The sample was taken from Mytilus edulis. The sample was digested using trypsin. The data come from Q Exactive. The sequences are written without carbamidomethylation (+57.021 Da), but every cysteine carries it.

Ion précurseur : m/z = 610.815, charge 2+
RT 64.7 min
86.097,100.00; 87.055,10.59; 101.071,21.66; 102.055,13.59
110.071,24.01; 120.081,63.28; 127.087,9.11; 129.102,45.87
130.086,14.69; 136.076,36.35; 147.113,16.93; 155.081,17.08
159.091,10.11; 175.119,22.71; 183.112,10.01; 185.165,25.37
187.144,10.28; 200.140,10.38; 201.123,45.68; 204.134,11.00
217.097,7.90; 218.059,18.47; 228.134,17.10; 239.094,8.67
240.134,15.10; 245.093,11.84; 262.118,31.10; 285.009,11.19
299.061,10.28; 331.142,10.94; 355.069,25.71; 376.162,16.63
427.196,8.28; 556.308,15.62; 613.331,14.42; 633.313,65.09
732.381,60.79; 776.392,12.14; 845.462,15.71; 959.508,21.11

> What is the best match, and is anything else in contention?
#1 FNNLVGCQLR 99%

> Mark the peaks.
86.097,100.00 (Imm-L/I); 87.055,10.59 (Imm-N); 101.071,21.66 (Imm-Q); 102.055,13.59 (none)
110.071,24.01 (none); 120.081,63.28 (Imm-F); 127.087,9.11 (none); 129.102,45.87 (none)
130.086,14.69 (none); 136.076,36.35 (none); 147.113,16.93 (none); 155.081,17.08 (none)
159.091,10.11 (none); 175.119,22.71 (y1); 183.112,10.01 (none); 185.165,25.37 (none)
187.144,10.28 (none); 200.140,10.38 (int. NL-CO); 201.123,45.68 (none); 204.134,11.00 (none)
217.097,7.90 (none); 218.059,18.47 (int. GC); 228.134,17.10 (int. NL); 239.094,8.67 (none)
240.134,15.10 (none); 245.093,11.84 (b2-NH3); 262.118,31.10 (b2); 285.009,11.19 (none)
299.061,10.28 (none); 331.142,10.94 (none); 355.069,25.71 (none); 376.162,16.63 (b3)
427.196,8.28 (none); 556.308,15.62 (none); 613.331,14.42 (none); 633.313,65.09 (y5)
732.381,60.79 (y6); 776.392,12.14 (none); 845.462,15.71 (y7); 959.508,21.11 (y8)